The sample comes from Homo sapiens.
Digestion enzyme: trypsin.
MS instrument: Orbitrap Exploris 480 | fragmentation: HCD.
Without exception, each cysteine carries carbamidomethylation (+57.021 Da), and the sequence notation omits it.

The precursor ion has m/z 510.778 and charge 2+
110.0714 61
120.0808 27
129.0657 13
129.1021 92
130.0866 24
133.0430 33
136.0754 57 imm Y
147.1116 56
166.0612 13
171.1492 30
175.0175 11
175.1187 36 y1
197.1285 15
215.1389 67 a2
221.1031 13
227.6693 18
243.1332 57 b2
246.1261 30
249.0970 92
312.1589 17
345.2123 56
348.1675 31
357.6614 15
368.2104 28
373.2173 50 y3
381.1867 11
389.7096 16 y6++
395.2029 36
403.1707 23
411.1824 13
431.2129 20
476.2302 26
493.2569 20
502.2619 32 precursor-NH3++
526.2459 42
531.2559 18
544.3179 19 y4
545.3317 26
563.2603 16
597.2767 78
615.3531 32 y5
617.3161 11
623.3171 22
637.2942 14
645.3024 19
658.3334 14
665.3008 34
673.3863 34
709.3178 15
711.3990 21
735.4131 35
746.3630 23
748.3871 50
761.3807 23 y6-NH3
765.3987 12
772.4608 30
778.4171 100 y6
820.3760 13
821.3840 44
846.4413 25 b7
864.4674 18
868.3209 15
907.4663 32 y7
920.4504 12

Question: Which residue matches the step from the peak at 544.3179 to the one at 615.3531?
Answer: The spacing comes out at 71.0352. That corresponds to alanine (A), residue mass 71.0371.

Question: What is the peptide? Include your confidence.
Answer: IEYAK[Carbamyl]PTR 0.90

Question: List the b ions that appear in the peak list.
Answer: b2 and b7.